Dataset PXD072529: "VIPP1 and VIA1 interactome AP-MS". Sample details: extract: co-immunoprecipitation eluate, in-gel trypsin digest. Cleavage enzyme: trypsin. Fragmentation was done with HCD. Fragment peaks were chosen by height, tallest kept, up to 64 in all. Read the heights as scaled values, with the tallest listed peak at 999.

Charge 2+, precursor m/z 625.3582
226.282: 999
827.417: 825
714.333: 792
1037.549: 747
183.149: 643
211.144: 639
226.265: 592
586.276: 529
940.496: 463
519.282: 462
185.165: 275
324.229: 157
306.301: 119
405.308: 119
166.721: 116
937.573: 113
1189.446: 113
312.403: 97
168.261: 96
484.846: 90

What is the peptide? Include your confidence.
LVPLLQGPC[+57.0215]PR
Posterior probability: 0.99
Alternative assignments: none close

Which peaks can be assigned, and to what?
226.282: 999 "unknown"
827.417: 825 "y7"
714.333: 792 "y6"
1037.549: 747 "y9"
183.149: 643 "internal PL-CO"
211.144: 639 "internal PL"
226.265: 592 "unknown"
586.276: 529 "y5"
940.496: 463 "y8"
519.282: 462 "y9++"
185.165: 275 "a2"
324.229: 157 "internal PLL"
306.301: 119 "unknown"
405.308: 119 "unknown"
166.721: 116 "unknown"
937.573: 113 "unknown"
1189.446: 113 "unknown"
312.403: 97 "unknown"
168.261: 96 "unknown"
484.846: 90 "unknown"

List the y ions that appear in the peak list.
y5, y6, y7, y8 and y9.

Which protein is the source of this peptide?
Uncharacterized protein (CHLRE_17g731350v5, A0A2K3CQZ5, Chlamydomonas reinhardtii), residues 177 to 187.